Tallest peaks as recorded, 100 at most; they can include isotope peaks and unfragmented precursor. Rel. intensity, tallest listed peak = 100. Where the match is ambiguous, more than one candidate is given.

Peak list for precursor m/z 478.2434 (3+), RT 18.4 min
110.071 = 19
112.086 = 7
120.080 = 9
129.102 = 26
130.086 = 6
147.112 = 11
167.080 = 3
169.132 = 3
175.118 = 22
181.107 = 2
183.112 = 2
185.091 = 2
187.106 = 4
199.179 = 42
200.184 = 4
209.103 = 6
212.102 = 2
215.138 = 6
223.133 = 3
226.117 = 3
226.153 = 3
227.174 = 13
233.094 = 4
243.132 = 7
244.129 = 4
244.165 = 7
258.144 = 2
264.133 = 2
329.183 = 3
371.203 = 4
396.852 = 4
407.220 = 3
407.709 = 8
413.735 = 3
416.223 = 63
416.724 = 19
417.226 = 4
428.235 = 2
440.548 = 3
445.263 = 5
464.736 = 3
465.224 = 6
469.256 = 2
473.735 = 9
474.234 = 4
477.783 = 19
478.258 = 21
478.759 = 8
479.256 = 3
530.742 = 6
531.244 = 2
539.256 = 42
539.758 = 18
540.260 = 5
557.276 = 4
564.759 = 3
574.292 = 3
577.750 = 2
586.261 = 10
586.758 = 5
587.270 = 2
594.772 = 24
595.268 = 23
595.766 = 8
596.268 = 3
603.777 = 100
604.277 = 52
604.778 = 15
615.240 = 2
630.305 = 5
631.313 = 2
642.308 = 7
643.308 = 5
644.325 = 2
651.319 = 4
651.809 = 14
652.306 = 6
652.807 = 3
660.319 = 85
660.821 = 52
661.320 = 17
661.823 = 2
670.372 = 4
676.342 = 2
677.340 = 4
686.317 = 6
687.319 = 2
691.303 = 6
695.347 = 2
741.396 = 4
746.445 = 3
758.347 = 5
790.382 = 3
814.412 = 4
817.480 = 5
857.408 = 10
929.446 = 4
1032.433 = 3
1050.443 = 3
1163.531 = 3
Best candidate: ILEMDKEENRR
Confidence: confident
Calculated monoisotopic mass: 1431.7140 Da
Bond coverage: 7 of 10
Taxon: Homo sapiens
Order not shown by the fragments: K6-E8, N9-R10
Marked peaks:
  603.777 y9++
  660.319 y10++
  416.223 y6++
  604.277 y9++ isotope
  660.821 y10++ isotope
  199.179 a2
  539.256 y8++
  594.772 y9-H2O++
  595.268 y9-H2O++ isotope
  175.118 y1
  416.724 y6++ isotope
  539.758 y8++ isotope
  661.320 y10++ 2nd isotope
  604.778 y9++ 2nd isotope
  651.809 y10-NH3++
  227.174 b2
  473.735 y7++
  595.766 y9-H2O++ 2nd isotope
  407.709 y6-NH3++
  112.086 R-NH3 immonium
  243.132 int(LE)
  215.138 int(LE-CO)
  530.742 y8-NH3++
  465.224 y7-NH3++
  652.306 y10-NH3++ isotope
  686.317 y5-NH3
  540.260 y8++ 2nd isotope
  445.263 y3
  417.226 y6++ 2nd isotope
  557.276 y4-NH3
  929.446 y7-NH3
  200.184 a2 isotope
  651.319 y10-H2O++
  244.129 int(DK)
  474.234 y7++ isotope
  814.412 y6-NH3
  223.133 y3++
  596.268 y9-H2O++ 3rd isotope
  407.220 y6-H2O++
  440.548 y10+++
  652.807 y10-NH3++ 2nd isotope
  661.823 y10++ 3rd isotope
  428.235 y3-NH3
  258.144 int(KE)
  531.244 y8-NH3++ isotope
  687.319 y5-NH3 isotope

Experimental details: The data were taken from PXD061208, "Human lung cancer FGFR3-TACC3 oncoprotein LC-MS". Sample organism: Homo sapiens. The proteins were cleaved with trypsin. Data were collected with HCD fragmentation on Orbitrap Exploris 480.